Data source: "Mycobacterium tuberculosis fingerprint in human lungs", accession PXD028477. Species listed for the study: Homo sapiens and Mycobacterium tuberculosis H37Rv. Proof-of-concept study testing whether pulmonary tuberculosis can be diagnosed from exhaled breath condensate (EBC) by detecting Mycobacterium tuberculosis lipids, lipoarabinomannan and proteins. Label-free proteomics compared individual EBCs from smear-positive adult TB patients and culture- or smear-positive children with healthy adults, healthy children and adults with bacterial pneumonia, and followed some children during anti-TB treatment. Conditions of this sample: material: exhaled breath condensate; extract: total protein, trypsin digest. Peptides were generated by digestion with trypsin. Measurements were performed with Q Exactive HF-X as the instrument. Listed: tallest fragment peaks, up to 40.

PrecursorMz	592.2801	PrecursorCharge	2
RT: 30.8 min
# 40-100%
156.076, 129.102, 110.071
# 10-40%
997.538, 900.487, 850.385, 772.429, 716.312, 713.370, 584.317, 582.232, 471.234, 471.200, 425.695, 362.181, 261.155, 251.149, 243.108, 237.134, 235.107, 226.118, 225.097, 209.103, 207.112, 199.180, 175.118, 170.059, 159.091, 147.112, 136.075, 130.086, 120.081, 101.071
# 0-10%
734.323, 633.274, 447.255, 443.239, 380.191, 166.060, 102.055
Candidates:
1) SFVHLEPMSH, 99%
Modifications: none
Formula: C53H78N14O15S
Share of listed intensity explained: 59%
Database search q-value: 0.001
Source protein: Alpha-2-macroglobulin (A2M, P01023)
Position in protein: 457-466
Measured neutral mass: 1182.546 Da
Termini: one end was not made by the enzyme
Fragment annotation: E immonium at 102.055 | H immonium at 110.071 | F immonium at 120.081 | y1 at 156.076 | a2 at 207.112 | y2-H2O at 225.097 | b2 at 235.107 | internal VH at 237.134 | y2 at 243.108 | internal HL at 251.149 | internal HLE-H2O at 362.181 | internal HLE at 380.191 | y7^2+ at 425.695 | a4 at 443.239 | y4 at 471.200 | b4 at 471.234 | y5-H2O at 582.232 | b5 at 584.317 | y7 at 850.385